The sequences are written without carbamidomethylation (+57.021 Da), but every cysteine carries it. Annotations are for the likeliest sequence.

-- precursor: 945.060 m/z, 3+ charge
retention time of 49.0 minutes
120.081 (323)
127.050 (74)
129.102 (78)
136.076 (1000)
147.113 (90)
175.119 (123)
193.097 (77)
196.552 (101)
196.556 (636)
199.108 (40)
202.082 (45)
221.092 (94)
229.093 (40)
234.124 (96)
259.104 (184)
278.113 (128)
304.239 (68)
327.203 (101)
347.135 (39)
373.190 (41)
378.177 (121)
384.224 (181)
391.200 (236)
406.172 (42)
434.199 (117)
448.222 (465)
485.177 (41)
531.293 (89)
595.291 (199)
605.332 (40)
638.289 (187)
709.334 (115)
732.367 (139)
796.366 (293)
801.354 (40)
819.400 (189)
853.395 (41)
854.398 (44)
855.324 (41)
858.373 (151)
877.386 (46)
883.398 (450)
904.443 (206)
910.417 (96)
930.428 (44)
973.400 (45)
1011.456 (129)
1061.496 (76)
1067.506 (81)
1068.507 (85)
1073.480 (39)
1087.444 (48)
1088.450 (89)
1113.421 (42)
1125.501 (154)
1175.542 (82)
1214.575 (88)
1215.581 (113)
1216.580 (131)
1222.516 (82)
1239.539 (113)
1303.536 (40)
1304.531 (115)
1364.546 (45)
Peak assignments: immonium F (120.08), b2-H2O (127.05), y1-H2O (129.10), immonium Y (136.08), y1 (147.11), int. SN (202.08), int. NN (229.09), b3 (259.10), int. YN (278.11), y3-CH4SO (327.20), y3-H2O (373.19), a4 (378.18), y4-CH4SO (384.22), y3 (391.20), b4 (406.17), y4 (448.22), y5-CH4SO (531.29), y5 (595.29), y6 (709.33), y7-CH4SO (732.37), y7 (796.37), y8-CH4SO (819.40), y8 (883.40), y9 (1011.46), y10-CH4SO (1061.50), b12 (1113.42), y10 (1125.50), y11-CH4SO (1175.54), y11-NH3 (1222.52), y11 (1239.54)
Proposed sequence: GSNFGGGGSYNDFGNYNNQSSNFGPM(ox)K (high)
Mods: oxidation on M26 | Calculated mass: 2832.1470 Da | Matched intensity: 62% | Cleavages seen: 13 of 26

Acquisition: The sample comes from Homo sapiens. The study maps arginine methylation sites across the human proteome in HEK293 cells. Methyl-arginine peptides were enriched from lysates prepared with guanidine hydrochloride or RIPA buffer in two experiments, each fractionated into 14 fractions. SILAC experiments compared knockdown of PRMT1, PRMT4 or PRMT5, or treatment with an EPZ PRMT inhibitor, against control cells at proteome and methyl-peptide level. Fragmentation mode: HCD.